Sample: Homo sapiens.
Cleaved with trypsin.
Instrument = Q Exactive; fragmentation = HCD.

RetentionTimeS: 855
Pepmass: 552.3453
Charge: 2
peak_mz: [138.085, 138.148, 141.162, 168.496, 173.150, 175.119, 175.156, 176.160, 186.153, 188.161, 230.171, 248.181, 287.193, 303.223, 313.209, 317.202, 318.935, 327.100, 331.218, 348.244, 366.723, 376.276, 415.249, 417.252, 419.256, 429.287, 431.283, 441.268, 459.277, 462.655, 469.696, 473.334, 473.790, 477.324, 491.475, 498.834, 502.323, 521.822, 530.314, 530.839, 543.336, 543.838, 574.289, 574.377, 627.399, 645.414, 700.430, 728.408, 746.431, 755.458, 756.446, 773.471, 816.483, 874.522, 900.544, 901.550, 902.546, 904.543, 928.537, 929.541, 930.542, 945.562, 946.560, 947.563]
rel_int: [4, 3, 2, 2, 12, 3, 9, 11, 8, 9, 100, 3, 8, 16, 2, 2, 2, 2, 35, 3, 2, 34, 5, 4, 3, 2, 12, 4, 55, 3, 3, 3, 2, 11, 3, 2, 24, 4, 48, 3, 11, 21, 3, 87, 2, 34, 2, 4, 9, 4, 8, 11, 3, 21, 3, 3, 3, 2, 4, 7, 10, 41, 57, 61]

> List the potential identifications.
[TMT6plex]-TGAATPK[TMT6plex]
Conf.: good
Alternatives: [TMT6plex]-TGAAPTK[TMT6plex] - speculative

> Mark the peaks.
{"376.276": "y1", "574.377": "y3", "645.414": "y4", "773.471": "y6", "331.218": "b1", "459.277": "b3", "530.314": "b4", "728.408": "b6", "627.399": "y4-H2O", "755.458": "y6-H2O", "756.446": "y6-NH3", "441.268": "b3-H2O", "303.223": "a1", "431.283": "a3", "543.336": "precursor-H2O 2+", "230.171": "intact tag"}

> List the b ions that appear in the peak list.
b1, b3, b4 and b6.

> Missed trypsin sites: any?
There are none.

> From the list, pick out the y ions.
y1, y3, y4 and y6.